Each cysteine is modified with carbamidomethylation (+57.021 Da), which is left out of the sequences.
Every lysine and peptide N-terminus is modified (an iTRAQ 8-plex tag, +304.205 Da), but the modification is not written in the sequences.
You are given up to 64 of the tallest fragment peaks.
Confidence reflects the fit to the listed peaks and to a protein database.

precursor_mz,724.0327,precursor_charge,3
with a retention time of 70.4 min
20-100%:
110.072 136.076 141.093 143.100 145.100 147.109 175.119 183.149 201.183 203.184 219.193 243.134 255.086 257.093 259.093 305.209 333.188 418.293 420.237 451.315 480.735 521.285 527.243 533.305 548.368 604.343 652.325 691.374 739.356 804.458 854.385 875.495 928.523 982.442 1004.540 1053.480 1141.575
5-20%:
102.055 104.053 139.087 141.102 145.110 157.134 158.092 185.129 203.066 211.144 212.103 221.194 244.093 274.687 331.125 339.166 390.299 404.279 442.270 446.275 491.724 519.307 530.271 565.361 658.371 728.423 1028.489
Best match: DTMSDQALEALSASLGTR
Match confidence: confident, 99%
Runners-up: none close
Mass error: -5.9 ppm; Intensity explained: 37%; Bonds covered: 16 of 17; Precursor neutral mass: 2169.076 Da; Order not fixed by the main ion series: G16-T17
Explained peaks:
imm(E): 102.055
imm(M): 104.053
y1-NH3: 158.092
y1: 175.119
internal-SDQ: 331.125
y3: 333.188
b1: 420.237
y4: 446.275
b2: 521.285
y5: 533.305
y6: 604.343
b3: 652.325
y7: 691.374
b4: 739.356
y8: 804.458
b5: 854.385
y9: 875.495
b6: 982.442
y10: 1004.540
b7: 1053.480

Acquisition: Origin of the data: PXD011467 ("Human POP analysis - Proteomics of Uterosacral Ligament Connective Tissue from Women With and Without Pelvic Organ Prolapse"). The biological source of the sample is Homo sapiens. Sample details: material: uterosacral ligament connective tissue. Protease for the digest: trypsin. What were the spectra measured on? Q Exactive.